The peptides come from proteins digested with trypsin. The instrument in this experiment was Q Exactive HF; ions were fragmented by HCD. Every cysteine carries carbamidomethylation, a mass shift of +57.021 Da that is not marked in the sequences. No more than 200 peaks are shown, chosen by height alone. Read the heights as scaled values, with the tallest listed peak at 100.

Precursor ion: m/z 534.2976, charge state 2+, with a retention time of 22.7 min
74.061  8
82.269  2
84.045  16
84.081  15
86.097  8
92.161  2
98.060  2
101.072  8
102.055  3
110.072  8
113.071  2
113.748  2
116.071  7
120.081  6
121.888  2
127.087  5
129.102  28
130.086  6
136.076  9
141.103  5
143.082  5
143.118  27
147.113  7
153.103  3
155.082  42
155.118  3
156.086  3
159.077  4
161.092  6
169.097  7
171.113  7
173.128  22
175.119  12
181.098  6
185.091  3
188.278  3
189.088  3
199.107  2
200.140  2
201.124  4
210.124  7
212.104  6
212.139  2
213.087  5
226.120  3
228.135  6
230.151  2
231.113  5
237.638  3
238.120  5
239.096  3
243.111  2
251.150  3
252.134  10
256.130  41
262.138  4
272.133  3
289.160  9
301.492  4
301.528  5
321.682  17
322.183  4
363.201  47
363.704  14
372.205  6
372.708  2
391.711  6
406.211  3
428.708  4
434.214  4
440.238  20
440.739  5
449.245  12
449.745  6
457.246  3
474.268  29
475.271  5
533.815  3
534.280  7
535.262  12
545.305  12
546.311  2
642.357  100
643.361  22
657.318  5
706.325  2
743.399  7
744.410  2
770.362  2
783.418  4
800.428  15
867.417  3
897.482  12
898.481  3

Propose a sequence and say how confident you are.
AVPGTPAPTTR
Probability: 99%
Not ruled out: nothing close

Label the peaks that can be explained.
y1 (175.119), y4 (474.268), y5 (545.305), y6 (642.357), y6^2 (321.682), y7 (743.399), y7^2 (372.205), y8 (800.428), y9 (897.482), y9^2 (449.245), b2 (171.113), y4-NH3 (457.246), y7-H2O^2 (363.201), y8-H2O^2 (391.711), y9-H2O^2 (440.238), b2-H2O (153.103), a2 (143.118), internal PG-CO (127.087), internal PA-CO (141.103), internal PG (155.082), internal GT (159.077), internal PA (169.097), internal TP-H2O (181.098), internal TP (199.107), internal PGT-H2O (238.120), internal PGT (256.130), T immonium (74.061), internal PG isotope (156.086), y6^2 isotope (322.183), y7-H2O^2 isotope (363.704), y7^2 isotope (372.708), y9-H2O^2 isotope (440.739), y9^2 isotope (449.745), y4 isotope (475.271), y5 isotope (546.311), y6 isotope (643.361), y9 isotope (898.481)

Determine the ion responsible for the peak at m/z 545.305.
m/z 545.305 represents y5, namely the last 5 residues (APTTR), charge 1+.

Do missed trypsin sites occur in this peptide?
No, none.